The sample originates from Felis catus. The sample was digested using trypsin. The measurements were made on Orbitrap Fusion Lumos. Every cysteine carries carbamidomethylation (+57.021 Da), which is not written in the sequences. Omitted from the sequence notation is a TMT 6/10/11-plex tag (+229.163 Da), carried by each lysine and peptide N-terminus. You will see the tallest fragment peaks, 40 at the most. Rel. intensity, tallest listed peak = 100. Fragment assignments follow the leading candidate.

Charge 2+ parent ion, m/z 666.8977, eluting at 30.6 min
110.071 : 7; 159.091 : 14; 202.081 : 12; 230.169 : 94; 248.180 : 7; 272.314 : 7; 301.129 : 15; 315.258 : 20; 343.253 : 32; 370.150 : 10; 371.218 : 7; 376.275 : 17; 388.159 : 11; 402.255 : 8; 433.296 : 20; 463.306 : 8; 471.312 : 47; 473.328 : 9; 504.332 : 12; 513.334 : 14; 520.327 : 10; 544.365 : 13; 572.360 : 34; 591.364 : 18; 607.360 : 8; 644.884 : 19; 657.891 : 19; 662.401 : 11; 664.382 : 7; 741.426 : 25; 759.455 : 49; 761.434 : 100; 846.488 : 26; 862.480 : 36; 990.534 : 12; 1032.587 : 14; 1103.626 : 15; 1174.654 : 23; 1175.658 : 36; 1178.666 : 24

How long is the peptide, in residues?
Its length is 9 residues.

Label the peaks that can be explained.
{"y(1)": 376.28, "y(2)": 463.31, "y(3)": 520.33, "y(4)": 607.36, "y(5)": 664.38, "y(6)": 761.43, "y(7)": 862.48, "y(8)": 990.53, "b(1)": 343.25, "b(2)": 471.31, "b(3)": 572.36, "a(1)": 315.26, "a(3)": 544.37, "p-H2O^2": 657.89, "int. GSG": 202.08, "tag ion": 230.17}

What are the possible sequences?
LQTPGSGSK
Match probability: 0.99